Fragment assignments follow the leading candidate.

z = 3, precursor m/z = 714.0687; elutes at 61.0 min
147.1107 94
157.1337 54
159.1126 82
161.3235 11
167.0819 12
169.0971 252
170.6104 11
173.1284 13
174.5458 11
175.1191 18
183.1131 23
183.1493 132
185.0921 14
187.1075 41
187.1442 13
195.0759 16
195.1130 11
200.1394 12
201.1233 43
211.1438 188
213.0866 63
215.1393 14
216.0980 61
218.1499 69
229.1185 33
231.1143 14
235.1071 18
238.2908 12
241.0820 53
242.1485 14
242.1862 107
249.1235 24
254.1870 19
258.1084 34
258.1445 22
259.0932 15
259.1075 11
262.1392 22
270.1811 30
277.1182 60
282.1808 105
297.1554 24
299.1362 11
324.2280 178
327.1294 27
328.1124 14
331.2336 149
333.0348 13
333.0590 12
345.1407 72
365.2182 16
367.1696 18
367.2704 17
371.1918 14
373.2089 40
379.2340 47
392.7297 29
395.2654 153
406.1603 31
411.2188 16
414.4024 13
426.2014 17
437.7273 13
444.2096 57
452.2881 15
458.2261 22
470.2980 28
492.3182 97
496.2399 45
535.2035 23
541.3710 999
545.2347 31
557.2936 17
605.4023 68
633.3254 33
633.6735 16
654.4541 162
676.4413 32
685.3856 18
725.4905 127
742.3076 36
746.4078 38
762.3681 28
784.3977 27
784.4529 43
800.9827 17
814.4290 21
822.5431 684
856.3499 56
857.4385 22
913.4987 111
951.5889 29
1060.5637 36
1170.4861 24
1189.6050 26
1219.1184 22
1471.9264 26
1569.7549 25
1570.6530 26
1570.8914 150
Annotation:
y1 +K: 147.1107
y2 +A: 218.1499
y3 +I: 331.2336
y5 +PI: 541.3710
y6 +I: 654.4541
y7 +A: 725.4905
y8 +P: 822.5431
y9 +E: 951.5889
b2 +VS: 187.1075
b4 +QE: 444.2096
b5 +L: 557.2936
b6 +K: 685.3856
b7 +V: 784.4529
b7++: 392.7297
b8 +E: 913.4987
b9 +F: 1060.5637
b10 +E: 1189.6050
y2-H2O: 200.1394
y2-NH3: 201.1233
b2-H2O: 169.0971
b3-H2O: 297.1554
b4-H2O: 426.2014
a2: 159.1126
int IP-CO: 183.1493
int IP: 211.1438
int SQ: 216.0980
int VE: 229.1185
int EE-H2O: 241.0820
int LK: 242.1862
int EF-CO: 249.1235
int QE: 258.1084
int EE: 259.0932
int EF-H2O: 259.1075
int EF: 277.1182
int PAI: 282.1808
int IPI: 324.2280
int SQE-H2O: 327.1294
int SQE: 345.1407
int QEL: 371.1918
int PAIP: 379.2340
int AIPI: 395.2654
int EFE: 406.1603
int SQEL: 458.2261
int ELKV: 470.2980
int PAIPI: 492.3182
int EFEE: 535.2035
int PAIPII: 605.4023
Shortlist:
* VSQELKVEFEEPAIPIIAK	confident, 99%
Modifications: none
Calculated monoisotopic mass: 2139.1827 Da
Precursor mass error: +0.7 ppm
Bond coverage: 15 of 18
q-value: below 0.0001
Observed mass: 2139.184 Da

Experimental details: The sample analysed here came from Schistosoma mansoni. Sample conditions: material: esophageal fragment; time: adult, 45 days after mouse infection. The digestion used trypsin.